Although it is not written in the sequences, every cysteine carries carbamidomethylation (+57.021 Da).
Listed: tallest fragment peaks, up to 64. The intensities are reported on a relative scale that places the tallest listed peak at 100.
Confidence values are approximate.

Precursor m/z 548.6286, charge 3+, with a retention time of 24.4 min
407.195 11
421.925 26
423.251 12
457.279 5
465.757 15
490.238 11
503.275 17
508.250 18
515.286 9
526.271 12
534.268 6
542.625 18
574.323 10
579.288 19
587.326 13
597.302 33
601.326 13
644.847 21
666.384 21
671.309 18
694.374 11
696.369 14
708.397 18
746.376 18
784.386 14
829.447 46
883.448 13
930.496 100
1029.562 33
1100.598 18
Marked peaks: 666.384 is y5, 829.447 is y6, 930.496 is y7, 465.757 is y7²⁺, 1029.562 is y8, 515.286 is y8²⁺, 1100.598 is y9, 601.326 is y10²⁺, 644.847 is y11²⁺, 694.374 is y12²⁺, 597.302 is b6-H2O, 696.369 is b7-H2O, 542.625 is precursor-H2O³⁺, 407.195 is internal YDK
Ranking:
1. QQVSTAVTYDKYLK (high)
Modifications: none
Theoretical neutral mass: 1642.8566 Da
Cleavages seen: 8 of 13
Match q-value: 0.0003
Protein match: Fe-S cluster assembly factor HCF101, chloroplastic (HCF101, Q6STH5)
Position in protein: 424-437
Species: Arabidopsis thaliana
Observed mass: 1642.864 Da
Order not shown by the fragments: D10-K14

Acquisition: Organism(s): Arabidopsis thaliana. Protein cleavage by trypsin. Spectrometer: Q Exactive.